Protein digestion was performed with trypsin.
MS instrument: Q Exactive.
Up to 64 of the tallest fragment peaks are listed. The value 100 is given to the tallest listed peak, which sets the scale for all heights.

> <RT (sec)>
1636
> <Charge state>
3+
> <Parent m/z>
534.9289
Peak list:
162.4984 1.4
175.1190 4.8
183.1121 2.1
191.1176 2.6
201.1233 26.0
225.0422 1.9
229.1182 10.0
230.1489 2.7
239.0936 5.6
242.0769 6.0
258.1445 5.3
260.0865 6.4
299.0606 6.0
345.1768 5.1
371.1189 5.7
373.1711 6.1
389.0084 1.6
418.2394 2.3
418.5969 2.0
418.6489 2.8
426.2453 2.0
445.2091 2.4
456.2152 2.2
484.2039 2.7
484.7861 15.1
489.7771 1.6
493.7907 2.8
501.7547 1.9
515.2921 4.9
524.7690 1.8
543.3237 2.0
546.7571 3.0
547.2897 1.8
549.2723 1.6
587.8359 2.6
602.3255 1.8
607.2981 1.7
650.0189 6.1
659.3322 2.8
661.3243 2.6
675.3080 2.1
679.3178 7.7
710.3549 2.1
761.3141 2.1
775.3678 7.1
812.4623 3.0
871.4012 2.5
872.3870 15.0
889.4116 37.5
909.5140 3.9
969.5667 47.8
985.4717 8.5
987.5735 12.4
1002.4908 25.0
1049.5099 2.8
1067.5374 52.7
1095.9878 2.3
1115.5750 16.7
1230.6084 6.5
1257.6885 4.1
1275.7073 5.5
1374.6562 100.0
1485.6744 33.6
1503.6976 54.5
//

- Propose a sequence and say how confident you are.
  1) VEGSDLLNNNERDK [0.99]

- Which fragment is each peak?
  201.1233 a2 | 229.1182 b2 | 242.0769 internal GSD-H2O | 258.1445 a3 | 260.0865 internal GSD | 345.1768 a4 | 373.1711 b4 | 418.2394 y3 | 445.2091 y7++ | 501.7547 y8++ | 607.2981 y10-NH3++ | 661.3243 y5 | 679.3178 y12-NH3++ | 775.3678 y6 | 871.4012 y7-H2O | 872.3870 y7-NH3 | 889.4116 y7 | 985.4717 y8-NH3 | 1002.4908 y8 | 1115.5750 y9 | 1230.6084 y10 | 1374.6562 y12 | 1485.6744 y13-H2O | 1503.6976 y13